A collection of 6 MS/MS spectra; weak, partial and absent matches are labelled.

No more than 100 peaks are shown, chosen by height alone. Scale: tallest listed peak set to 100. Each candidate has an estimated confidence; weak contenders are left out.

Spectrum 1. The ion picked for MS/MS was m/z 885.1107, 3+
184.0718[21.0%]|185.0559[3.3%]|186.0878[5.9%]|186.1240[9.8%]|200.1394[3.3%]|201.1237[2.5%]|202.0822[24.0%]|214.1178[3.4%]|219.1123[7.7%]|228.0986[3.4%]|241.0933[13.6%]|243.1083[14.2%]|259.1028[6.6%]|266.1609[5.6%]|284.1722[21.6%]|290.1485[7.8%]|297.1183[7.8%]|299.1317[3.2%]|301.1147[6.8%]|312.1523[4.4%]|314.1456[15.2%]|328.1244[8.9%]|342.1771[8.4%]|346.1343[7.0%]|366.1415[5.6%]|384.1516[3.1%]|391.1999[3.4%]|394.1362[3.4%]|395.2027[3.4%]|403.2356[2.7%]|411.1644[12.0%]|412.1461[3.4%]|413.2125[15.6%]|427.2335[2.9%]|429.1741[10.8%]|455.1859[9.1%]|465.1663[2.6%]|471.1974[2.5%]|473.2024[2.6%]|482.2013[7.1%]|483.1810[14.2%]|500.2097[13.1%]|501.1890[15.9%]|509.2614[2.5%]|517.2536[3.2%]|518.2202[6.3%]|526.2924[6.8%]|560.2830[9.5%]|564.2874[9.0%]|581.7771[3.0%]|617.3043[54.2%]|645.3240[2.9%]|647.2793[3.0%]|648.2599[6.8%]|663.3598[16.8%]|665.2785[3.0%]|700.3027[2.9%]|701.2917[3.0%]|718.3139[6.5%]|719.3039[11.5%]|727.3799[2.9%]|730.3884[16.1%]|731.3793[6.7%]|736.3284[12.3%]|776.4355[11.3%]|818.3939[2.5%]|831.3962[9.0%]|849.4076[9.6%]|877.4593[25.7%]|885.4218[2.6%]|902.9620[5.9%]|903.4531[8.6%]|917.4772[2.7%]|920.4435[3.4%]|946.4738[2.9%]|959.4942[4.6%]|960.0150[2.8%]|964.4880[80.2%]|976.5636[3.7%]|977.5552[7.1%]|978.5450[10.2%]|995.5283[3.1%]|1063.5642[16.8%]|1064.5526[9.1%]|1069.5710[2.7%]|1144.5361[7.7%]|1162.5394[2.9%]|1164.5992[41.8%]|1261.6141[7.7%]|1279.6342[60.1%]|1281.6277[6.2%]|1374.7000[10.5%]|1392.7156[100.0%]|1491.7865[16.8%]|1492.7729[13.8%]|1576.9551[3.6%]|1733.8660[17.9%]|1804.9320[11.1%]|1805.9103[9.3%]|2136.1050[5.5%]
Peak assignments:
  1392.7156 y12+
  964.4880 y8+
  1279.6342 y11+
  617.3043 y5+
  1164.5992 y10+
  877.4593 y7+
  202.0822 b2+
  284.1722 y2+
  184.0718 b2-H2O+
  1733.8660 y15+
  1491.7865 y13+
  1063.5642 y9+
  730.3884 y6+
  413.2125 y3+
  314.1456 internal ANQ
  243.1083 internal NQ
  241.0933 b3-H2O+
  500.2097 b6-H2O+
  736.3284 b8+
  1804.9320 y16+
  429.1741 b5-H2O+
  1374.7000 b14+
  849.4076 b9+
  560.2830 y4+
  831.3962 b9-H2O+
  328.1244 b4-H2O+
  342.1771 internal NQV
  290.1485 internal AFA
  1144.5361 b12-H2O+
  219.1123 internal AF
  1261.6141 b13+
  346.1343 b4+
  259.1028 b3+
  718.3139 b8-H2O+
  518.2202 b6+
  902.9620 y16++
  186.0878 internal AN
  266.1609 y2-H2O+
  2136.1050 y19+
  959.4942 y17++
  920.4435 b10+
  395.2027 y3-H2O+
  391.1999 internal TAFA
  647.2793 b7-H2O+
  665.2785 b7+
  1162.5394 b12+
  946.4738 y8-H2O+
  403.2356 internal AFAI
  201.1237 internal TV
  471.1974 internal GFEH
Interpretation: (cam)-GSGSTAFAIANQVLDTVSFIGFEHK
Confidence: 70%
Competing matches: none found

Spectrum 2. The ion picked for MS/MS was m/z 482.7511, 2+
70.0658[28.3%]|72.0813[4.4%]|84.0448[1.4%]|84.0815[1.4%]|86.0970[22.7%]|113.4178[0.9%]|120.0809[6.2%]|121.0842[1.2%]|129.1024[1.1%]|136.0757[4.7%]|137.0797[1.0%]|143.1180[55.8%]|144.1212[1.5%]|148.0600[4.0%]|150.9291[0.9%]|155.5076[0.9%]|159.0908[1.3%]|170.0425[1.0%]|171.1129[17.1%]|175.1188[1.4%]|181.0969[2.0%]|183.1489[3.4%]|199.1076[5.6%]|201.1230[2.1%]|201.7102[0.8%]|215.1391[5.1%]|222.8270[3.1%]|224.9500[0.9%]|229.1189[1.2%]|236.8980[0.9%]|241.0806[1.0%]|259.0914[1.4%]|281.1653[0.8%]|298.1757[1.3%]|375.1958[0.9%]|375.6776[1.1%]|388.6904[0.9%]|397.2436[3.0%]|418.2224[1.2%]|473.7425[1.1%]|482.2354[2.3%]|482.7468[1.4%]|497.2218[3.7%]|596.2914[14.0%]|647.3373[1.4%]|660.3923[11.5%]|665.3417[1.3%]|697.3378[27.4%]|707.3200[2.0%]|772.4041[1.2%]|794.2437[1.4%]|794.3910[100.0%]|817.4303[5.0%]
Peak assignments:
  794.3910 y7+
  143.1180 a2+
  70.0658 imm(P)
  697.3378 y6+
  86.0970 imm(L/I)
  171.1129 b2+
  596.2914 y5+
  199.1076 internal PT
  72.0813 imm(V)
  148.0600 y1+
  497.2218 y4+
  397.2436 internal PTVV
  201.1230 internal TV
  181.0969 internal PT-H2O
  144.1212 a2+ isotope
  84.0448 imm(E-H2O)
  647.3373 internal PTVVVE(na)
  298.1757 internal PTV
  473.7425 prec-H2O++
Interpretation: GLPTVVVEE with a sodium ion in place of a proton (+21.982 Da); the site is not settled
Confidence: 90%
Competing matches: none found

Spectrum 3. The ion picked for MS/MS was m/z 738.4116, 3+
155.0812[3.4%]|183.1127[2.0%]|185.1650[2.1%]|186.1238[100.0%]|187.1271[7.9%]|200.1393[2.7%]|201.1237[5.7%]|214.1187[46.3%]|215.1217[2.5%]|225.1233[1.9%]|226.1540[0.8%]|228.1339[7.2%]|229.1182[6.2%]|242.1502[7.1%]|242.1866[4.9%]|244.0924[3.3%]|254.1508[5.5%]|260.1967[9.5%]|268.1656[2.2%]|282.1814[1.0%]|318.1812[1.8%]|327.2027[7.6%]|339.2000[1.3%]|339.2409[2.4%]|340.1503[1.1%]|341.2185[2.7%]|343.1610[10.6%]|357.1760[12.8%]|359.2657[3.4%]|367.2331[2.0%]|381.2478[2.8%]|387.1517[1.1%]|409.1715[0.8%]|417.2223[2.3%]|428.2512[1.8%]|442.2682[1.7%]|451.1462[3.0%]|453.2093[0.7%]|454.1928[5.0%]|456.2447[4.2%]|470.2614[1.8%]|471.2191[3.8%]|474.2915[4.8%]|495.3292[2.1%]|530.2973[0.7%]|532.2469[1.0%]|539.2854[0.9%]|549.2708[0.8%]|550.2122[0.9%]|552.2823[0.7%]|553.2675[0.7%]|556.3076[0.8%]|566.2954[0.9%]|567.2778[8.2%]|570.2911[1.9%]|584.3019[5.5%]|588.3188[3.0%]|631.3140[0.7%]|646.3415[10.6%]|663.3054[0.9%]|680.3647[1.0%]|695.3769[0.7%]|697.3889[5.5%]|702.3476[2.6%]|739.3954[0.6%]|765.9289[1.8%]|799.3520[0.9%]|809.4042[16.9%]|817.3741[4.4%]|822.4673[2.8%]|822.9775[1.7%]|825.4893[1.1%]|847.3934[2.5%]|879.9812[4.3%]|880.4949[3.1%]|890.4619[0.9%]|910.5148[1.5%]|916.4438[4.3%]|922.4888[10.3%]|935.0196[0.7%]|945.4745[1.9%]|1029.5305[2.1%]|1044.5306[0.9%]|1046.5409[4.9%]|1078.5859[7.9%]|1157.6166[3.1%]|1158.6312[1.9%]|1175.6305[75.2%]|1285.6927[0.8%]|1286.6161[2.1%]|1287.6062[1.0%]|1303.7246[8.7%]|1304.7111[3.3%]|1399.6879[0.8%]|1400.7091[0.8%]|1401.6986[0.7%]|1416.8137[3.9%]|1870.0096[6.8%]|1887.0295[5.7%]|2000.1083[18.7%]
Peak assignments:
  186.1238 a2+
  1175.6305 y11+
  214.1187 b2+
  2000.1083 y18+
  809.4042 y7+
  357.1760 internal LQD
  646.3415 y6+
  343.1610 internal DLN
  922.4888 y8+
  260.1967 y2+
  1303.7246 y12+
  187.1271 a2+ isotope
  1078.5859 y10+
  327.2027 b3+
  228.1339 internal LN
  242.1502 internal LQ
  1870.0096 y17-NH3+
  229.1182 internal DL
  201.1237 internal DL-CO
  1887.0295 y17+
  254.1508 internal PGV
  242.1866 y2-H2O+
  474.2915 y4+
  879.9812 y16++
  456.2447 internal VLQD
  1416.8137 y13+
  471.2191 internal QDLN
  155.0812 internal PG
  359.2657 y3+
  244.0924 internal QD
  1157.6166 y11-H2O+
  588.3188 y11++
  451.1462 internal YGDD
  822.4673 y15++
  200.1393 internal LN-CO
  341.2185 internal VLQ
  215.1217 b2+ isotope
  339.2409 internal LKP
  367.2331 internal PGVI
  570.2911 b5+
  765.9289 y14++
  470.2614 internal LQDL
  387.1517 internal GDDV
  226.1540 internal KP
  552.2823 b5-H2O+
  553.2675 b5-NH3+
  530.2973 internal PGVIY
Interpretation: (cam)-GVLQDLNLKPGVIYGDDVLK
Confidence: 75%
Competing matches: none found

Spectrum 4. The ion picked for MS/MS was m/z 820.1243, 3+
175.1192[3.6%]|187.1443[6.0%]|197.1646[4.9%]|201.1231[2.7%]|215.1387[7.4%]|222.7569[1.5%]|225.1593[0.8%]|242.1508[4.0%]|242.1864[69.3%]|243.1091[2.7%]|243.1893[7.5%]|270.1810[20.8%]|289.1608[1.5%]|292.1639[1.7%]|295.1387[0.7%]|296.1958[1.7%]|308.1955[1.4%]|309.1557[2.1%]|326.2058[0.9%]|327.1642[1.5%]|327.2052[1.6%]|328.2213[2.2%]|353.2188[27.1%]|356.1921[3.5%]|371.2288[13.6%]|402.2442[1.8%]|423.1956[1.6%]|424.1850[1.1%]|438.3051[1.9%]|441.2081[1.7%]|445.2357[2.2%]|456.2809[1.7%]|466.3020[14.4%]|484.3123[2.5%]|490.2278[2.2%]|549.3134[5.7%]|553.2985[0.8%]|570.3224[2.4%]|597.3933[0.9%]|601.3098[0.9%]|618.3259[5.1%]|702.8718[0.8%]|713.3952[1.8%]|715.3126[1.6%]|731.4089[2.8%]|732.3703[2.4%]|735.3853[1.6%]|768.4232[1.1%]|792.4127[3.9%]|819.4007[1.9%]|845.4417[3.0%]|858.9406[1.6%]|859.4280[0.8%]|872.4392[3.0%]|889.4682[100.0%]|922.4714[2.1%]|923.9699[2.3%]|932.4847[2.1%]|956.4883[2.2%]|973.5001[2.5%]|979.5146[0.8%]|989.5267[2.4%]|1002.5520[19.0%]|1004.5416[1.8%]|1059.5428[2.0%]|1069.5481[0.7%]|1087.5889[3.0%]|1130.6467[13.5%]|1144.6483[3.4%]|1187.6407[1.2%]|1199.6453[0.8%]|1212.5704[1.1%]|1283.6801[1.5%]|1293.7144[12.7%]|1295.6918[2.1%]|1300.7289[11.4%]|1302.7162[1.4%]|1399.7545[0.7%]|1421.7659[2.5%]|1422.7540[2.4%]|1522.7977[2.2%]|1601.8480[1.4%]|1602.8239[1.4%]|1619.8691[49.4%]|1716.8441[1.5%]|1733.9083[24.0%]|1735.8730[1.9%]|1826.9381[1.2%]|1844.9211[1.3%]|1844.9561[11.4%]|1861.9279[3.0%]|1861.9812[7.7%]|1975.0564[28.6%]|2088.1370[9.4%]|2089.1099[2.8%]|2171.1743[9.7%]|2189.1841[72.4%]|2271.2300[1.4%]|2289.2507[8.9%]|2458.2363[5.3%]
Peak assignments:
  889.4682 y7+
  2189.1841 y18+
  242.1864 a2+
  1619.8691 y13+
  1975.0564 y16+
  353.2188 b3-H2O+
  1733.9083 y14+
  270.1810 b2+
  1002.5520 y8+
  466.3020 b4-H2O+
  371.2288 b3+
  1130.6467 y9+
  1293.7144 y10+
  1844.9561 y15-NH3+
  2171.1743 y18-H2O+
  2088.1370 y17+
  1861.9812 y15+
  243.1893 a2+ isotope
  215.1387 internal TI
  187.1443 internal TI-CO
  549.3134 y4+
  618.3259 internal PTQYK
  242.1508 internal IQ
  792.4127 y6+
  175.1192 y1+
  356.1921 internal IQN
  872.4392 y7-NH3+
  731.4089 internal PTQYKI
  243.1091 internal QN
  201.1231 internal VT
  1421.7659 y11+
  484.3123 b4+
  328.2213 internal TII
  490.2278 internal PTQY
  445.2357 y7++
  309.1557 internal PTQ-H2O
  402.2442 y3+
  292.1639 internal YK
  456.2809 internal TIIQ
  441.2081 internal QNPT
  858.9406 y14-NH3++
  289.1608 y2+
  327.1642 internal PTQ
  1601.8480 y13-H2O+
  2271.2300 y19-NH3+
  597.3933 b5+
  601.3098 internal PGWFL
  702.8718 y11-NH3++
  979.5146 y16-NH3++
Interpretation: (cam)-IVTIIQNPTQYKIPGWFLNR
Confidence: 70%
Competing matches: none found

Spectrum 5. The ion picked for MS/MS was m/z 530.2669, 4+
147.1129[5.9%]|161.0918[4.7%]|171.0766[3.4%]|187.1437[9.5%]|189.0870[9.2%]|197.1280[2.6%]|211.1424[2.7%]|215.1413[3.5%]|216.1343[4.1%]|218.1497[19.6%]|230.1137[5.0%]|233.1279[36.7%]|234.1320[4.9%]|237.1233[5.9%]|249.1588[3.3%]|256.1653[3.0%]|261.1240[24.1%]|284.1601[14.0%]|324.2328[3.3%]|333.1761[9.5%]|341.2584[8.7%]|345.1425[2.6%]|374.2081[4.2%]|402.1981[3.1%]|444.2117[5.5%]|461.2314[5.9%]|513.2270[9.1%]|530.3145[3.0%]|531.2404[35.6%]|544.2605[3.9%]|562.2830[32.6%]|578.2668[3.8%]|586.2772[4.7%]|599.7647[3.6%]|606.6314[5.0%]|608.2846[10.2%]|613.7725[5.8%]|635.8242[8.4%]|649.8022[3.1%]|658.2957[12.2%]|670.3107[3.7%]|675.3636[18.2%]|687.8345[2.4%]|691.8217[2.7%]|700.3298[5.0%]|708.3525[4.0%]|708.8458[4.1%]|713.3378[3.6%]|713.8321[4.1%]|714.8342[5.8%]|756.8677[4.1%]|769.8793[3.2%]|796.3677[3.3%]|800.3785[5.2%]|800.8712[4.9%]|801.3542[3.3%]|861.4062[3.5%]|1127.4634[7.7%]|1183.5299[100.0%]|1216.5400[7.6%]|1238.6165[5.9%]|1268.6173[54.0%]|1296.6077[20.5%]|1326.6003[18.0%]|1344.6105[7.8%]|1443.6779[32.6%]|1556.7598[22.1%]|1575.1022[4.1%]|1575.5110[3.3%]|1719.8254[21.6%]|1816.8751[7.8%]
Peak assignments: -
Interpretation: unassigned

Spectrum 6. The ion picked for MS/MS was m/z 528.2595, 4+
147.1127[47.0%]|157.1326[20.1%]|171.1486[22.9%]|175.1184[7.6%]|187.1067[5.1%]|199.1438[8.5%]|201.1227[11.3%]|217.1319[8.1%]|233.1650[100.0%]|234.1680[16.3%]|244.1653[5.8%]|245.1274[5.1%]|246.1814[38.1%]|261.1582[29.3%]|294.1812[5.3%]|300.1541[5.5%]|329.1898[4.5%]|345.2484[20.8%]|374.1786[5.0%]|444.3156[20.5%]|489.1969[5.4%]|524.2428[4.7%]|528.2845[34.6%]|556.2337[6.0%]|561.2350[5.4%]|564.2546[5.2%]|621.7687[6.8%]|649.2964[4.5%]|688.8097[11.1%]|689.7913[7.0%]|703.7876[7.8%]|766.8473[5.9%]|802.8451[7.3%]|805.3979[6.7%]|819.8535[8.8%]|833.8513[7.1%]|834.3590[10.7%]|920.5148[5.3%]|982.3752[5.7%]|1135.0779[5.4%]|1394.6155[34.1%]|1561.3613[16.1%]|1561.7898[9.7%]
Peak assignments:
  233.1650 a2+
  147.1127 y1+
  246.1814 y2+
  1394.6155 y12+
  261.1582 b2+
  171.1486 internal VV-CO
  345.2484 y3+
  444.3156 y4+
  234.1680 a2+ isotope
  688.8097 y12-H2O++
  834.3590 b15++ isotope
  199.1438 internal VV
  217.1319 internal PF-CO
  833.8513 b15++
  766.8473 y14-H2O++
  300.1541 internal LAD
  245.1274 internal PF
  649.2964 y11++
Interpretation: FLADLGVPFEDEGTHVVVK + a calcium ion in place of two protons (+37.947 Da) (site open)
Confidence: 40%
Competing matches: none found

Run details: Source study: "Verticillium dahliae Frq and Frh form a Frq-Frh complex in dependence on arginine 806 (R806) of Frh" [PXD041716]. The specimen is from Verticillium dahliae JR2. The study tests whether the clock proteins Frq and Frh of the plant pathogenic fungus Verticillium dahliae form a complex, and whether this depends on arginine 806 of Frh. GFP pull-downs from strains expressing Frh-GFP or Frh(R806H)-GFP were compared with a wild-type control carrying free GFP, in three biological replicates. The protein sample was treated with trypsin for digestion. Spectra were acquired on Q Exactive HF. Multiply charged fragments may be listed at their singly charged m/z, since the data were charge-deconvoluted.